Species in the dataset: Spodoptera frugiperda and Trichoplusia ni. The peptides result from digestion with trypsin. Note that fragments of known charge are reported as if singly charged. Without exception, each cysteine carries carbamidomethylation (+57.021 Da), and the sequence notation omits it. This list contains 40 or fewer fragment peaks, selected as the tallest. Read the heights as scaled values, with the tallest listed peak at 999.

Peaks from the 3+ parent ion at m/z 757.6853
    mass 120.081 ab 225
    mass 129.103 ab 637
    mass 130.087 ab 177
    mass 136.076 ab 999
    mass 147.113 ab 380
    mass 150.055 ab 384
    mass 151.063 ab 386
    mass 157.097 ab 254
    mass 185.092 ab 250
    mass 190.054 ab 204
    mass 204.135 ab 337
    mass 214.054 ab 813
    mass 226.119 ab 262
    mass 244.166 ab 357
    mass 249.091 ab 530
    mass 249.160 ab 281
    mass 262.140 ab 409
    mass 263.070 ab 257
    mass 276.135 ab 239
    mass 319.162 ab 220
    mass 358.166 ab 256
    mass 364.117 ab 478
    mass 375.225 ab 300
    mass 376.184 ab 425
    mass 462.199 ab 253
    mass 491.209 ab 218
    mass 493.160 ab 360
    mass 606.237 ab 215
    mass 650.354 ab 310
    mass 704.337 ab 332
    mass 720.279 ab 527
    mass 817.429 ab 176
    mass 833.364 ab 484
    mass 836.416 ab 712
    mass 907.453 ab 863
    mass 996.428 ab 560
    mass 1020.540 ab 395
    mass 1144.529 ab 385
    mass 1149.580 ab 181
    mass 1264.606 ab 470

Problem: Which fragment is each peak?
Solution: y1+ (147.113), y2+ (204.135), y3+ (319.162), y4+ (376.184), y5+ (491.209), y6+ (606.237), y7+ (720.279), y8+ (833.364), y9+ (996.428), b6+ (704.337), b7+ (817.429), y1-H2O+ (129.103), y1-NH3+ (130.087), b2-NH3+ (226.119), b10-H2O+ (1144.529), int PSNY (462.199), imm. Y (136.076)

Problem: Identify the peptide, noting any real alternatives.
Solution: NKPSNYLEESIYLNDDGN[Deamidated]GK, 0.98